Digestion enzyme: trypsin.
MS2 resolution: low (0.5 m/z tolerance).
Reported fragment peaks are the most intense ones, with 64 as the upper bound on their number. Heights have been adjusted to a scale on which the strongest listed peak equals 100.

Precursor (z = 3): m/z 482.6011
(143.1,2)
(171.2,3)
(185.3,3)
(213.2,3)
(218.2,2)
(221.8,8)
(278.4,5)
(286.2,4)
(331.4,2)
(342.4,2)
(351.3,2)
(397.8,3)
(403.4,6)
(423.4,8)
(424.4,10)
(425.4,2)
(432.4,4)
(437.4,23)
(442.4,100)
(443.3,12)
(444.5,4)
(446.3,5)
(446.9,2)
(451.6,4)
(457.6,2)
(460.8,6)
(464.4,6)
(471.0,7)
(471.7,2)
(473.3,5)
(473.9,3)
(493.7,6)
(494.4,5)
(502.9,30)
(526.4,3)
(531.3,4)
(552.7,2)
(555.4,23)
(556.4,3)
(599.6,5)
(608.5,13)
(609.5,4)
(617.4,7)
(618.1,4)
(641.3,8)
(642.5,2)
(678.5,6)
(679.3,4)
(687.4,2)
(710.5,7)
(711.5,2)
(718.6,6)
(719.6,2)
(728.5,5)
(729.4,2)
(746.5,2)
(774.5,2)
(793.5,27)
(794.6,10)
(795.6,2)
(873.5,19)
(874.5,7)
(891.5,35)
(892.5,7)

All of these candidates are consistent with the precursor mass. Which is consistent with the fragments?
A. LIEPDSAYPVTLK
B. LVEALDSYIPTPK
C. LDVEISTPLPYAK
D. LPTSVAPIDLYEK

Answer B: LVEALDSYIPTPK. A count of matched b and y ions gives 0 for A, 15 for B, 3 for C and 2 for D.

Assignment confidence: 99%
Ions assigned:
ion	m/z
a2	185.3
b2	213.2
y4(2+)	221.8
y7(2+)	403.4
b8-18(2+)	437.4
y4	442.4
y4 M+1	443.3
b8(2+)	446.3
y8(2+)	460.8
b9(2+)	502.9
b5	526.4
y5	555.4
y5 M+1	556.4
y11-18(2+)	608.5
y11(2+)	617.4
b7-18	710.5
b7-18 M+1	711.5
y6	718.6
y6 M+1	719.6
b7	728.5
b7 M+1	729.4
b8-18	873.5
b8-18 M+1	874.5
b8	891.5
b8 M+1	892.5